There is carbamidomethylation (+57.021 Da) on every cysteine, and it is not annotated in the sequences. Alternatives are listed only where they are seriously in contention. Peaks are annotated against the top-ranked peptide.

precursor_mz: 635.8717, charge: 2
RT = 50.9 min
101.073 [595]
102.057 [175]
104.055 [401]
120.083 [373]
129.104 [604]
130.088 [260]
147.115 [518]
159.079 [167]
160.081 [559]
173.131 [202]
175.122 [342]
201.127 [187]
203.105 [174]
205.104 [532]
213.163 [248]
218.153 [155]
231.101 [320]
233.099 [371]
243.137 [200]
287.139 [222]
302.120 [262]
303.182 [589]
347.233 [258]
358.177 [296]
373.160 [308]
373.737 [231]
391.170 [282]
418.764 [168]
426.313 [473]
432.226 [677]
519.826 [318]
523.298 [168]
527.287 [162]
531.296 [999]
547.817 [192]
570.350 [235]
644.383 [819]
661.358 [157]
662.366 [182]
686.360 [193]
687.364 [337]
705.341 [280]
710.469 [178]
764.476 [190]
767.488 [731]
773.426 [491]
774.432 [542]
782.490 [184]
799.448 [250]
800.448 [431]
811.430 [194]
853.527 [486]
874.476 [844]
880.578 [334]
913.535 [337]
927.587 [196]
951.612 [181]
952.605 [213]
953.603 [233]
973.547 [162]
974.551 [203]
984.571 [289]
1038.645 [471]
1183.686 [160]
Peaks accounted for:
| m/z | ion |
|---|---|
| 147.115 | y1 |
| 347.233 | y3 |
| 710.469 | y6 |
| 767.488 | y7 |
| 880.578 | y8 |
| 951.612 | y9 |
| 1038.645 | y10 |
| 519.826 | y10^2+ |
| 570.350 | y11^2+ |
| 233.099 | b2 |
| 391.170 | b4 |
| 811.430 | b8 |
| 129.104 | y1-H2O |
| 130.088 | y1-NH3 |
| 302.120 | b3-H2O |
| 373.160 | b4-H2O |
| 205.104 | a2 |
| 104.055 | M immonium |
ID: MTSAIGHLLSIK
Conf.: near certain, 99%
Mods: none
Chemical formula: C56H99N15O16S
Monoisotopic mass: 1269.7115 Da
Mass error: +13.6 ppm
Explained intensity: 30%
Backbone bonds with an ion: 9 of 11
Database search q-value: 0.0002
Neutral mass: 1269.729 Da
Order taken from the database: H7-L8, S10-I11

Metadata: Recorded for this sample: material: bacterial cells; medium: meat simulation medium; time: exponential growth phase. The protein sample was treated with trypsin for digestion. The fragmentation method was HCD, and the measurements were made on Q Exactive HF-X.